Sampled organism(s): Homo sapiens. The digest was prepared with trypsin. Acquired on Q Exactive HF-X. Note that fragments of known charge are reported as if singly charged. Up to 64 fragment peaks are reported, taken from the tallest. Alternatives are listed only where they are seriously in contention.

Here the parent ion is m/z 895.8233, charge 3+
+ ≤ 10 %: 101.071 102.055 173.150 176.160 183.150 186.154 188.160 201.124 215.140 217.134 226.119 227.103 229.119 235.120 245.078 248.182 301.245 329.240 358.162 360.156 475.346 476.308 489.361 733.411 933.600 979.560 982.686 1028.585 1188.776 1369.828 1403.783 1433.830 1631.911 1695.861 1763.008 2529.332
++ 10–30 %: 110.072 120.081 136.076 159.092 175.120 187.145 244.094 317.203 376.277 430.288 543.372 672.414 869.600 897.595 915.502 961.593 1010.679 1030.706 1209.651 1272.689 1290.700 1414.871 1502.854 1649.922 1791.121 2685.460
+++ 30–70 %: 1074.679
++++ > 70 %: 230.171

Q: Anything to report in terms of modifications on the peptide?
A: Affirmative: a TMT 6/10/11-plex tag on the N-terminus, carbamidomethylation on C14 and a TMT 6/10/11-plex tag on K18.

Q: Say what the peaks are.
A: 175.12 y1, 979.56 y6, 1209.65 y8, 317.20 b1, 430.29 b2, 543.37 b3, 672.41 b4, 915.50 b6, 1028.59 b7, 2685.46 precursor, 101.07 imm Q, 102.06 imm E, 136.08 imm Y, 230.17 intact tag

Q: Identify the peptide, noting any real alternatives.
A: [+229.1629]-SLLEQDLATYITEC[+57.0215]SSLK[+229.1629]R
Confidence: confident, 99%

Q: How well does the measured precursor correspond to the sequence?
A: Theoretical m/z 895.8226; mass error +0.7 ppm.

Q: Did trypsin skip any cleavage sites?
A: 1, namely after K18.

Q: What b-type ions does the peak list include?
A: b1, b2, b3, b4, b6 and b7.